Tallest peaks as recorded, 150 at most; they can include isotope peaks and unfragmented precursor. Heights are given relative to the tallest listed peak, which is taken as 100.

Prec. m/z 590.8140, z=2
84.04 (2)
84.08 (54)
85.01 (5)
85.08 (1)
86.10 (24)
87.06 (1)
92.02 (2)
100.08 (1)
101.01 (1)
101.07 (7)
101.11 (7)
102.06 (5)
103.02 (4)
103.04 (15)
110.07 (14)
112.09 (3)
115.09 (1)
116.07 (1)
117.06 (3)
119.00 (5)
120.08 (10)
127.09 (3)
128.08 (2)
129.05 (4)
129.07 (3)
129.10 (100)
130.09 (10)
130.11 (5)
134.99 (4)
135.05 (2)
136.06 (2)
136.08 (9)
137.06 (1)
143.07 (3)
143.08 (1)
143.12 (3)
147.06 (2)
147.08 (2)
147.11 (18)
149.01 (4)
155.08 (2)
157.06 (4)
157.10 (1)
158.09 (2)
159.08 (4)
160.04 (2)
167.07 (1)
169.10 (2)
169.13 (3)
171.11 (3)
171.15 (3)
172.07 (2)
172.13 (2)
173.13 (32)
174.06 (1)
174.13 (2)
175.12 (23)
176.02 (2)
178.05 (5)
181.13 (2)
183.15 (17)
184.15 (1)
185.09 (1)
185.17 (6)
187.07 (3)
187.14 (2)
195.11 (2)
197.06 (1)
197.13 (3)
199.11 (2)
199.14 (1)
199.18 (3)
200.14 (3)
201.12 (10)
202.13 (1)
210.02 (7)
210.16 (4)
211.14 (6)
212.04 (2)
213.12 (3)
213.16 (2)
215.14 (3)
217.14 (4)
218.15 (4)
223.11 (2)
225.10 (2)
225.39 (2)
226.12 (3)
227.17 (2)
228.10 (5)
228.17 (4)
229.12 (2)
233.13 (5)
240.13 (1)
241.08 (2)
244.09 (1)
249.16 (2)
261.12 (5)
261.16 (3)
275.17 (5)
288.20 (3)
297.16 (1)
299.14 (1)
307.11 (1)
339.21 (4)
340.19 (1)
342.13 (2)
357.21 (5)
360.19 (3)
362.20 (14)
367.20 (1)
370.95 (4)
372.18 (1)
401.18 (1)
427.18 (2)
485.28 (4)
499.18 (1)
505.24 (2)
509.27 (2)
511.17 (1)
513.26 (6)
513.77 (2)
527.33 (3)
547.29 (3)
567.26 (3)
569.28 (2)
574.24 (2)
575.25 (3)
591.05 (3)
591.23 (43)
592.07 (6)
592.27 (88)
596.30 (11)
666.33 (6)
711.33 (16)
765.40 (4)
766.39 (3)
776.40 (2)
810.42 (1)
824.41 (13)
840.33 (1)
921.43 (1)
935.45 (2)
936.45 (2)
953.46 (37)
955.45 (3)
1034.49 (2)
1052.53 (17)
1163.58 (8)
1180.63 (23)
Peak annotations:
147.11,y1 +K
218.15,y2 +A
275.17,y3 +G
362.20,y4 +S
509.27,y5 +F
596.30,y6 +S
711.33,y7 +D
824.41,y8 +I
953.46,y9 +E
1052.53,y10 +V
228.17,b2 +KV
357.21,b3 +E
129.10,y1-18
130.09,y1-17
200.14,y2-18
201.12,y2-17
935.45,y9-18
210.16,b2-18
211.14,b2-17
339.21,b3-18
340.19,b3-17
101.11,a1
84.04,imm. E-18
84.08,imm. K-17
86.10,imm. L/I
102.06,imm. E
120.08,imm. F
85.08,imm. K-17 iso1
130.11,y1-18 iso1
202.13,y2-17 iso1
936.45,y9-18 iso1
Rank 1: KVEIDSFSGAK (99%)
Modifications: none
Formula: C52H85N13O18
Theoretical neutral mass: 1179.6136 Da
Error: -0.1 ppm
Matched intensity: 42%
Backbone bonds with an ion: 10 of 10
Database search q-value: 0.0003
Observed mass: 1179.613 Da
Residues the ladder does not order: none

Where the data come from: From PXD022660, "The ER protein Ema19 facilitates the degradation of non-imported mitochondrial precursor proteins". Organisms in this study: Chlamydomonas reinhardtii and Saccharomyces cerevisiae. The sample: material: cell lysate; medium: full medium with 2% glucose; extract: GFP-Trap co-immunoprecipitation, on-bead tryptic digest. Protein digestion was performed with trypsin. Measured on Q Exactive HF. The software merged each recognised isotope cluster into one peak at charge 1.